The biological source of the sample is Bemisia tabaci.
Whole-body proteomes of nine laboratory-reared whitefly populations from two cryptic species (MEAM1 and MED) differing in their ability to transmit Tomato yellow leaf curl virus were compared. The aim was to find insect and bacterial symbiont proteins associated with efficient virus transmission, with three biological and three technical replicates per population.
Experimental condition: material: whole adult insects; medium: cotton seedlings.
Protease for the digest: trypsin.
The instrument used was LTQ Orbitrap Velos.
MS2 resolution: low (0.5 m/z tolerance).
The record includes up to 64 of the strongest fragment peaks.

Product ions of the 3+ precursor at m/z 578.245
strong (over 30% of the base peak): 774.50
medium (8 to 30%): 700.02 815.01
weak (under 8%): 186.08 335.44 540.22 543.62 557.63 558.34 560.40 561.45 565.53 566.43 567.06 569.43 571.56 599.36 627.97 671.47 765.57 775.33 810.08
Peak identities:
774.50: y13 2+
700.02: y12 2+
627.97: y10 2+
810.08: y14 2+
671.47: y11 2+
765.57: y13-H2O 2+
Proposed peptide: NAC(mmts)GSGYDFDVFVHR
Assignment confidence: very high
Also possible: none close
Modified residues: methylthio (MMTS) blocking on C3; Molecular formula: C75H105N21O23S2; Monoisotopic mass: 1731.7134 Da; Matched intensity: 77%; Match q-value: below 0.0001; Precursor neutral mass: 1731.713 Da; Stretches of unproven order: G6-R15